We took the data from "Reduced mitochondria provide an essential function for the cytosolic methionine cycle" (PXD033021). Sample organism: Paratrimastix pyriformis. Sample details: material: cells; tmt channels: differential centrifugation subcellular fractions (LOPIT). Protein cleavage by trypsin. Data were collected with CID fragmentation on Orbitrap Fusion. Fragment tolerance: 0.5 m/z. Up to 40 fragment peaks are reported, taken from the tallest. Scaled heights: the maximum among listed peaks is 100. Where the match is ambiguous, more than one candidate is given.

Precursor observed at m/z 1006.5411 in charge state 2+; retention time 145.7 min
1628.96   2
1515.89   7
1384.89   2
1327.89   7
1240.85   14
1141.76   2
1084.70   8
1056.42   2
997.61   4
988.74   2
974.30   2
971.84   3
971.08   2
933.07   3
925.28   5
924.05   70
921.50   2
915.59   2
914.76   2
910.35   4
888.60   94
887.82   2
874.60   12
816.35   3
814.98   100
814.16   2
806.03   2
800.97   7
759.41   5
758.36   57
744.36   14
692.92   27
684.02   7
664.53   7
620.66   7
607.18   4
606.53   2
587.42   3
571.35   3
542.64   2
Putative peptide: (+229.16)-K(+229.16)GNYYGVSGMLFAF (prob. 99%)
Formula: C90[13C]8H144N18[15N]2O23S
Precursor mass error: +1.7 ppm
Bonds covered: 11 of 13
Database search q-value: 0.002
From protein: NAD(P) transhydrogenase, mitochondrial (PAPYR_8461, B0F474)
Measured neutral mass: 2011.068 Da
Stretches of unproven order: G2-Y4
Peak annotations:
587.42: b1+
664.53: b8++
692.92: b9++
758.36: b3+ or b10++
814.98: b11++
888.60: b12++
921.50: b4+
924.05: b13++
997.61: prec-H2O++
1084.70: b5+
1141.76: b6+
1240.85: b7+
1327.89: b8+
1384.89: b9+
1515.89: b10+
1628.96: b11+